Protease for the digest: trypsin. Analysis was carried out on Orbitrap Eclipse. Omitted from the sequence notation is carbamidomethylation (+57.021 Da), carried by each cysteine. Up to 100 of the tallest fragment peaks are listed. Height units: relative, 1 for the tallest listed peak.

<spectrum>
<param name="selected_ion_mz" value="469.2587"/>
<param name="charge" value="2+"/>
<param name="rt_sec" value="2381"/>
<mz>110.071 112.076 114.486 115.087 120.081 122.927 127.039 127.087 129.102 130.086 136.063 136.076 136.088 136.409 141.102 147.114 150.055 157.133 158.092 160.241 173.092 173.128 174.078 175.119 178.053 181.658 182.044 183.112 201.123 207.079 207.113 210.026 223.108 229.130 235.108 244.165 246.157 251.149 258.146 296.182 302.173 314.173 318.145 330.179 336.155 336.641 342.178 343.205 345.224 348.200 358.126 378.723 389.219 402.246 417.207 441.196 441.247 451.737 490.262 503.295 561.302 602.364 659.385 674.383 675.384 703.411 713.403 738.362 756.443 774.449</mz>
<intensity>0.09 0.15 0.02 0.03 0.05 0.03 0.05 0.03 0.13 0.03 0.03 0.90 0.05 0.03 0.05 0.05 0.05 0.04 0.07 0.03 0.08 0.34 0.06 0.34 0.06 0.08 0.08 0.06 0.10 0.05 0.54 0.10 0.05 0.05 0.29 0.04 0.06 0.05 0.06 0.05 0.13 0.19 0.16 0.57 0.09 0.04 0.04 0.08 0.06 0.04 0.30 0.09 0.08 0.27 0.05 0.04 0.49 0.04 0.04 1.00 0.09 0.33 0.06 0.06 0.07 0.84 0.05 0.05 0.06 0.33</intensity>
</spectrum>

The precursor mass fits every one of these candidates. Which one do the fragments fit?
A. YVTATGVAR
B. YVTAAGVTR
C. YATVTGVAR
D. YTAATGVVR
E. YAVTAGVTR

Answer C: YATVTGVAR.

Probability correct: 0.99
Peak annotations:
175.12	y1
246.16	y2
345.22	y3
402.25	y4
503.30	y5
602.36	y6
703.41	y7
774.45	y8
235.11	b2
336.16	b3
158.09	y1-NH3
229.13	y2-NH3
343.21	y7-H2O^2
756.44	y8-H2O
378.72	y8-H2O^2
318.15	b3-H2O
207.11	a2
173.09	internal AT
173.13	internal TV-CO
183.11	internal TV-H2O
201.12	internal TV
258.15	internal VTG
302.17	internal TVT
136.08	Imm-Y